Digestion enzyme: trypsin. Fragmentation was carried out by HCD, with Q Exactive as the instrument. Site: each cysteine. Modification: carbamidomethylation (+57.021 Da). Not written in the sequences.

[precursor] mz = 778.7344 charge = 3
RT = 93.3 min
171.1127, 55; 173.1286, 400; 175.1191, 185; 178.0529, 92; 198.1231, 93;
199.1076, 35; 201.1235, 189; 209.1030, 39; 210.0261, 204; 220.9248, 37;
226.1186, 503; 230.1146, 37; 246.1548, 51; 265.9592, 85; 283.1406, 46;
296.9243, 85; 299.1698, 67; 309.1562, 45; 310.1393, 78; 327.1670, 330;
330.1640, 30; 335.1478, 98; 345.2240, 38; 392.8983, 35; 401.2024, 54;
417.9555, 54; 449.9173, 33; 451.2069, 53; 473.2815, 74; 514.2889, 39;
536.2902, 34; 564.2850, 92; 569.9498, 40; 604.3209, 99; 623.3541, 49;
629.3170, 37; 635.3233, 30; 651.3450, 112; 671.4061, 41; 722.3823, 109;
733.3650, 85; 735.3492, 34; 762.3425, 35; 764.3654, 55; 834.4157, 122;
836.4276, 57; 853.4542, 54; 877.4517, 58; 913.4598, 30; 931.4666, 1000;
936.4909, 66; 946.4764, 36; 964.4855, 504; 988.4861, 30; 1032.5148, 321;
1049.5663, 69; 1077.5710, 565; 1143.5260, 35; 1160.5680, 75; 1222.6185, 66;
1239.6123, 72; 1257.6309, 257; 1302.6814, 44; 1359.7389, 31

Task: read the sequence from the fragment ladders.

Precursor m/z 778.7344 at 3+ works out to 2333.181 Da neutral mass.

y fragments, read from the C-terminus, starting with one water and one proton (19.018):
y1 175.1191: +156.1013 = R
y3 345.2240: +170.1049 = a gap consistent with A + V, or G + L/I
y4 473.2815: +128.0575 = Q
y5 604.3209: +131.0394 = M
y6 733.3650: +129.0441 = E
y7 834.4157: +101.0507 = T
y8 931.4666: +97.0509 = P
y9 1032.5148: +101.0482 = T
y10 1160.5680: +128.0532 = Q
y11 1257.6309: +97.0629 = P
Taking the last y ion from MH+ leaves 1076.56 = a gap of unknown composition

From a start of one proton (1.007), the b ions read from the N-terminal end:
b2 201.1235: +200.1162 = a gap consistent with L/I + S, or T + V
b3 330.1640: +129.0405 = E
b4 401.2024: +71.0384 = A
b5 514.2889: +113.0865 = L/I
b6 651.3450: +137.0561 = H
b7 722.3823: +71.0373 = A
b ion 836.4276: +114.0453 = possibly N, or G + G
b ion 964.4855: +128.0579 = Q
b ion 1077.5710: +113.0855 = L/I
b ion 1302.6814: +225.1104 = a gap consistent with P + Q

The steps fix {200.1162}EALHA{114.0453}QLPQTPTEMQ{170.1049}R, where a mass stands for residues that they leave open. L is written for L/I.

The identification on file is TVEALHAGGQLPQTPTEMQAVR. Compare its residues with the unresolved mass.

TV weighs 200.116, for the gap of 200.1162.
GG weighs 114.043, for the gap of 114.0453.
AV weighs 170.106, for the gap of 170.1049.
Total: 2333.180 Da calculated, 2333.181 Da from the precursor.

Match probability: 99%
Identified fragments: 171.1127 = internal AV, 173.1286 = a2, 175.1191 = y1, 198.1231 = internal PQ-CO, 199.1076 = internal TP, 201.1235 = b2, 209.1030 = internal HA, 226.1186 = internal PQ, 230.1146 = internal QT, 299.1698 = internal GQL, 309.1562 = internal PQT-H2O, 327.1670 = internal PQT, 330.1640 = b3, 345.2240 = y3, 401.2024 = b4, 473.2815 = y4, 514.2889 = b5, 604.3209 = y5, 623.3541 = a6, 629.3170 = y11++, 651.3450 = b6, 722.3823 = b7, 733.3650 = y6, 834.4157 = y7, 836.4276 = b9, 913.4598 = y8-H2O, 931.4666 = y8, 936.4909 = a10, 946.4764 = b10-H2O, 964.4855 = b10, 1032.5148 = y9, 1077.5710 = b11, 1160.5680 = y10, 1239.6123 = y11-H2O, 1257.6309 = y11, 1302.6814 = b13